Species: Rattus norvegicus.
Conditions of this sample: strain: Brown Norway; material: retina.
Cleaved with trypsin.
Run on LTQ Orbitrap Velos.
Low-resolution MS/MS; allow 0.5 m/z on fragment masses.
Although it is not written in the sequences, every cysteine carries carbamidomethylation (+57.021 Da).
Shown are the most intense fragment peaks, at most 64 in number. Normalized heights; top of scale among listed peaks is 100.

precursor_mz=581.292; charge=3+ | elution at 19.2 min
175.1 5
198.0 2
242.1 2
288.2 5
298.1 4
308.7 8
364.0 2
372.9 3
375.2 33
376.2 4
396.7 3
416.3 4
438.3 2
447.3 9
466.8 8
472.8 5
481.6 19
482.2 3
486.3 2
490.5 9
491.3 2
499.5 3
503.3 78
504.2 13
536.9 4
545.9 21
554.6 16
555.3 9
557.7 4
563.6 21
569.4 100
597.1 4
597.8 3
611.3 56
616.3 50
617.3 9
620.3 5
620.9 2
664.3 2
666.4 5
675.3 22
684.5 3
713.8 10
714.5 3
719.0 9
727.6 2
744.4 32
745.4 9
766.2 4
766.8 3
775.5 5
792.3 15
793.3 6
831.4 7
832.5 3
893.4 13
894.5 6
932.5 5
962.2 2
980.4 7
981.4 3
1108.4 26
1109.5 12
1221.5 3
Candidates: {"EWGTHAQTSQIQSIR": "99%"}
PTMs: none | Chemical formula: C74H116N24O25 | Calculated monoisotopic mass: 1740.8543 Da | Source protein: Beta-crystallin A3 (Cryba1, P14881) | Protein positions: 197-211 | Organism: Rattus norvegicus | Precursor neutral mass: 1740.854 Da
Peaks accounted for:
175.1 5 y1
198.0 2 none
242.1 2 none
288.2 5 none
298.1 4 b2-H2O
308.7 8 y5++
364.0 2 none
372.9 3 y6++
375.2 33 y3
376.2 4 y3 isotope
396.7 3 b7-H2O++
416.3 4 y7++
438.3 2 none
447.3 9 b8-H2O++
466.8 8 y8++
472.8 5 none
481.6 19 none
482.2 3 none
486.3 2 y4-NH3
490.5 9 none
491.3 2 none
499.5 3 none
503.3 78 y4
504.2 13 y4 isotope
536.9 4 none
545.9 21 none
554.6 16 none
555.3 9 none
557.7 4 none
563.6 21 b10++
569.4 100 none
597.1 4 none
597.8 3 none
611.3 56 b5 or b11-H2O++
616.3 50 y5
617.3 9 y5 isotope
620.3 5 b11++
620.9 2 none
664.3 2 b6-H2O
666.4 5 none
675.3 22 b12-H2O++
684.5 3 b12++
713.8 10 y13++
714.5 3 none
719.0 9 b13-H2O++
727.6 2 none
744.4 32 y6
745.4 9 y6 isotope
766.2 4 none
766.8 3 none
775.5 5 none
792.3 15 b7-H2O
793.3 6 none
831.4 7 y7
832.5 3 y7 isotope
893.4 13 b8-H2O
894.5 6 b8-H2O isotope
932.5 5 y8
962.2 2 none
980.4 7 b9-H2O
981.4 3 none
1108.4 26 b10-H2O
1109.5 12 b10-H2O isotope
1221.5 3 b11-H2O